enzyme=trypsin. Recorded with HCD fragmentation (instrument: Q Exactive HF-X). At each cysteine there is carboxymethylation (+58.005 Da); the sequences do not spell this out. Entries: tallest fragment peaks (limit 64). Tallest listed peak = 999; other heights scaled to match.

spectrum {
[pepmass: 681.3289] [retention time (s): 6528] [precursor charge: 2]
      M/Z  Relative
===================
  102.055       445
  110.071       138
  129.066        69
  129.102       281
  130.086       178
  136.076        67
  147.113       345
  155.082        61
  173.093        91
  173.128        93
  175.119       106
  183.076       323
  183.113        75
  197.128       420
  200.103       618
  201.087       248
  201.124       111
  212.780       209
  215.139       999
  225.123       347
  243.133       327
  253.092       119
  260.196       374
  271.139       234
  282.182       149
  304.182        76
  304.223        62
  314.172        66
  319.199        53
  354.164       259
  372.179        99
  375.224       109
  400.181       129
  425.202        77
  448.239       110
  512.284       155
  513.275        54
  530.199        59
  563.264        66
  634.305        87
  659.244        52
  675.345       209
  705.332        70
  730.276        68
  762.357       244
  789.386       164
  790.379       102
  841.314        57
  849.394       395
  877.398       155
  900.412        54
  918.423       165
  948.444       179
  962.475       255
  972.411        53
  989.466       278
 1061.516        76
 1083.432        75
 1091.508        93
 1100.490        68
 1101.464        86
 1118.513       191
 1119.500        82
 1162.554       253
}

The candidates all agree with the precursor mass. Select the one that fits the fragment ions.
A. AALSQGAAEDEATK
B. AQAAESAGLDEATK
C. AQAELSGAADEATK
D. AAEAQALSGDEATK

Option C. Number of matched b and y ions: 4 for A, 8 for B, 15 for C and 5 for D.

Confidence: confident
Annotation: imm. E 102.055, y1-H2O+ 129.102, y1-NH3+ 130.086, y1+ 147.113, b2-NH3+ 183.076, b2+ 200.103, b3+ 271.139, AEL internal 314.172, y3+ 319.199, b4+ 400.181, y9++ 425.202, y4+ 448.239, y5+ 563.264, y6+ 634.305, y7+ 705.332, y8+ 762.357, y9+ 849.394, y10+ 962.475, y11+ 1091.508, y12+ 1162.554